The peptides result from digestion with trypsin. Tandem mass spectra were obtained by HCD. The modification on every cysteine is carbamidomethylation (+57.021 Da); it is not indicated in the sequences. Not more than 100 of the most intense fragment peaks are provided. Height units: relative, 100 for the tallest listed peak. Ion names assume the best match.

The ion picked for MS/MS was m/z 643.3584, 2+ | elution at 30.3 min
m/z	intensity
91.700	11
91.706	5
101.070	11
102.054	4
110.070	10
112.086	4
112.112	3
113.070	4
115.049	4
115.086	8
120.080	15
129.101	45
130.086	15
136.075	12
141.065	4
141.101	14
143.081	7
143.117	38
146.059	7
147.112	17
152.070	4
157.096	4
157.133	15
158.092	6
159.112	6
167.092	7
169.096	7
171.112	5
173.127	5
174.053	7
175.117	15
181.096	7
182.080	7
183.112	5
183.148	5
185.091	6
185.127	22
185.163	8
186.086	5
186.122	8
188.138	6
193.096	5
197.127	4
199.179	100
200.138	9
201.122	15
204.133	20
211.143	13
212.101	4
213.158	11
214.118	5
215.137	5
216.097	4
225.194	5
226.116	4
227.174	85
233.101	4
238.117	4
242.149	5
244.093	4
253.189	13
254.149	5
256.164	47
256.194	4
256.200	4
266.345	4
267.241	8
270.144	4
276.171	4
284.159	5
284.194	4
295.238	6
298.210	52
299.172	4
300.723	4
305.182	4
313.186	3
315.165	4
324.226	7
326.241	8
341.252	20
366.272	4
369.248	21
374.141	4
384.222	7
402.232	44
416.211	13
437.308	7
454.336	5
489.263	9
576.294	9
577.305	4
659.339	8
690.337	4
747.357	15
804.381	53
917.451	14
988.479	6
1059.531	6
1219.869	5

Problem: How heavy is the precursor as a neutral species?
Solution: 1284.702 Da, the result of (m/z minus 1.00728) times 2.

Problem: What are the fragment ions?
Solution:
y1 +K 147.112
y3 +SA 305.182
y4 +P 402.232
y5 +S 489.263
y6 +S 576.294
y7 +N 690.337
y8 +G 747.357
y9 +G 804.381
y12 +AAL 1059.531
b2 +LL 227.174
b3 +A 298.210
b4 +A 369.248
y1-H2O 129.101
y1-NH3 130.086
y2-H2O 200.138
y2-NH3 201.122
y4-H2O 384.222
a2 199.179
a4 341.252
int. GG 115.049
int. AA-CO 115.086
int. AA 143.081
int. LG-CO 143.117
int. SP-CO 157.096
int. LA-CO 157.133
int. LG 171.112
int. SP 185.091
int. LA 185.127
int. ALG 242.149
int. LAA 256.164
int. ALGG 299.172
int. AALG 313.186

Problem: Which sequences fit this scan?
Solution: LLAALGGNSSPSAK
Conf.: 0.99

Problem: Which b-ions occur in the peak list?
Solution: b2, b3 and b4.

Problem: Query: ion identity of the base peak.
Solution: m/z 199.179 is a2: the first 2 residues (LL), charge 1+, minus CO.

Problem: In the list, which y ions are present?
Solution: y1, y3, y4, y5, y6, y7, y8, y9 and y12.